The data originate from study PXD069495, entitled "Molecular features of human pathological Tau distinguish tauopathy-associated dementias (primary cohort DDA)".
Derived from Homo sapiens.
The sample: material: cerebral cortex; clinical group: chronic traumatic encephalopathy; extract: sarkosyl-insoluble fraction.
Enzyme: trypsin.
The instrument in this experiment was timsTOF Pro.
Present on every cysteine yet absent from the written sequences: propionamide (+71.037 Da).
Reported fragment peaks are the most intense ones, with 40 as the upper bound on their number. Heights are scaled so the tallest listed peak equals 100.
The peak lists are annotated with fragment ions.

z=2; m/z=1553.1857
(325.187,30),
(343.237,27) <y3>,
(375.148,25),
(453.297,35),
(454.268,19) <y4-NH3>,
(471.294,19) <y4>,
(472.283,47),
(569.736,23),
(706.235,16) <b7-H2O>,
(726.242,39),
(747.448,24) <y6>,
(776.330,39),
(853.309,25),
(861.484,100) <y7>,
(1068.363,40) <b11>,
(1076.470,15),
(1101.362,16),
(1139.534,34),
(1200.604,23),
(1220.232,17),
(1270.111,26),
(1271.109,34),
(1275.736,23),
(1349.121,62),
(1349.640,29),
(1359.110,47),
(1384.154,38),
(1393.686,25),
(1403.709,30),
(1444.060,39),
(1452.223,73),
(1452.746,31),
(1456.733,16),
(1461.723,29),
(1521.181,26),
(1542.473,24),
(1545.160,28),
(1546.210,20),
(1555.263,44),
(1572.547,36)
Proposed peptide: SSM(ox)DEGTAGSEAMATEEMSNLVNYIQPVK [low, 40%] or SSMDEGTAGSEAM(ox)ATEEMSNLVNYIQPVK [very low, 10%] or SSMDEGTAGSEAMATEEM(ox)SNLVNYIQPVK [very low, 10%]